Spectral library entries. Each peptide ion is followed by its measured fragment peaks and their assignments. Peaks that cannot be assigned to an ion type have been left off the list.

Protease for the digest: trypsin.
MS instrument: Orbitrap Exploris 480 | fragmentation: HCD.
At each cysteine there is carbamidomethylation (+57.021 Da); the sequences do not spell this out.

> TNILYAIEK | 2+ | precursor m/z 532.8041
peak_mz:102.05 int:63 label:Imm-E
peak_mz:129.10 int:356 label:y1-H2O
peak_mz:130.09 int:119 label:y1-NH3
peak_mz:136.08 int:178 label:Imm-Y
peak_mz:147.11 int:257 label:y1
peak_mz:188.10 int:78 label:a2
peak_mz:199.07 int:85 label:b2-NH3
peak_mz:216.10 int:999 label:b2
peak_mz:258.14 int:112 label:y2-H2O
peak_mz:276.16 int:151 label:y2
peak_mz:329.18 int:163 label:b3
peak_mz:348.19 int:134 label:int LYA
peak_mz:389.24 int:129 label:y3
peak_mz:460.28 int:180 label:y4
peak_mz:477.23 int:62 label:int YAIE
peak_mz:623.34 int:668 label:y5
peak_mz:736.42 int:675 label:y6
peak_mz:849.51 int:419 label:y7
Confidence: 99%